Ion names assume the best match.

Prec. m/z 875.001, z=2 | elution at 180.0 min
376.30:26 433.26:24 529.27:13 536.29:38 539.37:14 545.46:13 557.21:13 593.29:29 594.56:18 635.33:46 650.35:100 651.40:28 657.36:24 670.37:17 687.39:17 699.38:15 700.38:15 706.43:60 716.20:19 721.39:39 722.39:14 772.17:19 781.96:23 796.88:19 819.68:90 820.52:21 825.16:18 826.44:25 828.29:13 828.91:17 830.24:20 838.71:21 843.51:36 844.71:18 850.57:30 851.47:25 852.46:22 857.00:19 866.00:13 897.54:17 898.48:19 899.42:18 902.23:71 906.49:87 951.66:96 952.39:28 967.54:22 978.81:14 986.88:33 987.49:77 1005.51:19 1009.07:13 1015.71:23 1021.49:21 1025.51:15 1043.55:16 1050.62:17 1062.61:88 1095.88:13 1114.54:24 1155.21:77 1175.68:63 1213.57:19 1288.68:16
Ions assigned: 376.30 = y1 +K[+229.1629]; 536.29 = y2 +C[+57.0215]; 635.33 = y3 +V; 706.43 = y4 +A; 819.68 = y5 +L; 906.49 = y6 +S; 1005.51 = y7 +V; 1062.61 = y8 +G; 1175.68 = y9 +L; 1288.68 = y10 +I; 687.39 = b7; 843.51 = b9 +GV; 1043.55 = b11 +SL; 1114.54 = b12 +A; 1213.57 = b13 +V; 557.21 = b6-NH3; 670.37 = b7-NH3; 826.44 = b9-NH3; 1025.51 = b11-H2O; 433.26 = a5; 866.00 = precursor-H2O^2+; 820.52 = y5 iso1; 844.71 = b9 iso1
Top candidate: FGANAILGVSLAVC[+57.0215]K[+229.1629], probability 0.99
Formula: C76[13C]4H134N19[15N]O21S | Calculated mass: 1747.9858 Da | Intensity explained: 41% | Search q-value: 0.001 | Observed mass: 1747.987 Da | Residues whose order the peaks leave open: F1-A5

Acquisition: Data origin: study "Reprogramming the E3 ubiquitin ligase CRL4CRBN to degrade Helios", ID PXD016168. Sampled organism(s): Homo sapiens. The sample: run type: fraction series; strain: Jurkat; material: cells; health: T-cell acute lymphoblastic leukemia cell line; time: 4 hours; tmt channels: vehicle (DMSO) x3, ALV1 1 µM, ALV2 1 µM; fraction: 5. Proteins were digested with trypsin. MS/MS on Orbitrap Fusion Lumos, fragmentation by CID. Fragment masses are of low resolution, good to about 0.5 m/z.